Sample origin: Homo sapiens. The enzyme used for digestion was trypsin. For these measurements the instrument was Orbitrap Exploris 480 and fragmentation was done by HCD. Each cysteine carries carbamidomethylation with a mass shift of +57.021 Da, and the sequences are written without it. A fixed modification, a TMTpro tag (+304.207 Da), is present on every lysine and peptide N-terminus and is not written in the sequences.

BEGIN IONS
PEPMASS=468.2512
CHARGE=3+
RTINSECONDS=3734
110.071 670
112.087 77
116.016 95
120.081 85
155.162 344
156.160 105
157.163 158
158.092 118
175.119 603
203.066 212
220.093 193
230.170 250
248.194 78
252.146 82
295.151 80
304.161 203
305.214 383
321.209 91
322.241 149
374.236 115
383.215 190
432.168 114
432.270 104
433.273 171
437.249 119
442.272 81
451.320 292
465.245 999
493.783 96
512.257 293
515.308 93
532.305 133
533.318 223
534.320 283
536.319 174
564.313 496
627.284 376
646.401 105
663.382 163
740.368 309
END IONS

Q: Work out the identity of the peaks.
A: 465.245 -> b1 | 110.071 -> immonium H | 175.119 -> y1 | 564.313 -> b2 | 305.214 -> intact tag | 627.284 -> y5 | 740.368 -> y6 | 512.257 -> y4 | 383.215 -> y3 | 536.319 -> a2 | 663.382 -> b3 | 437.249 -> a1 | 158.092 -> y1-NH3 | 295.151 -> y2-NH3 | 112.087 -> immonium R-NH3

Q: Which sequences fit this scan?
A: CVVIDEAHR - confident